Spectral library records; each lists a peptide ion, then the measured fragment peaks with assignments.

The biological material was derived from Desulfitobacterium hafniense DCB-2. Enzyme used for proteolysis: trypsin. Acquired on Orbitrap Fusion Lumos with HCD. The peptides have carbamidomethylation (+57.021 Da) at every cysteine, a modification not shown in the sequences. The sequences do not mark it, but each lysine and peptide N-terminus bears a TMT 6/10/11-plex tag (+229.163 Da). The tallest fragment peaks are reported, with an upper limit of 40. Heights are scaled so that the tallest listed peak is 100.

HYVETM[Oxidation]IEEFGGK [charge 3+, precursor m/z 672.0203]
120.081 = 18 <F immonium> | 136.076 = 9 <Y immonium> | 230.171 = 34 <tag ion> | 233.133 = 6
243.135 = 6 <internal IE> | 249.091 = 6 <internal TM[Oxidation]> | 259.094 = 6 <internal EE> | 265.651 = 7 <b2++>
301.188 = 17 | 315.186 = 14 <b3++> | 339.236 = 7 <a1> | 367.231 = 37 <b1>
376.278 = 14 <y1> | 379.707 = 22 <b4++> | 408.218 = 9 | 412.221 = 6
421.226 = 68 <b5-H2O++> | 430.232 = 25 <b5++> | 433.300 = 28 <y2> | 490.321 = 100 <y3>
494.744 = 24 <b6-H2O++> | 502.300 = 7 <a2> | 503.750 = 19 <b6++> | 514.295 = 6
530.295 = 50 <b2> | 601.369 = 5 <a3> | 629.364 = 36 <b3> | 637.391 = 58 <y4>
730.412 = 6 <a4> | 748.423 = 9 <y5-H2O> | 758.407 = 38 <b4> | 766.434 = 32 <y5>
815.429 = 6 | 841.445 = 24 <b5-H2O> | 859.456 = 26 <b5> | 877.467 = 8 <y6-H2O>
895.477 = 23 <y6> | 942.493 = 12 <b6-CH4SO> | 1006.491 = 19 <b6> | 1008.562 = 7 <y7>
Probability correct: 0.99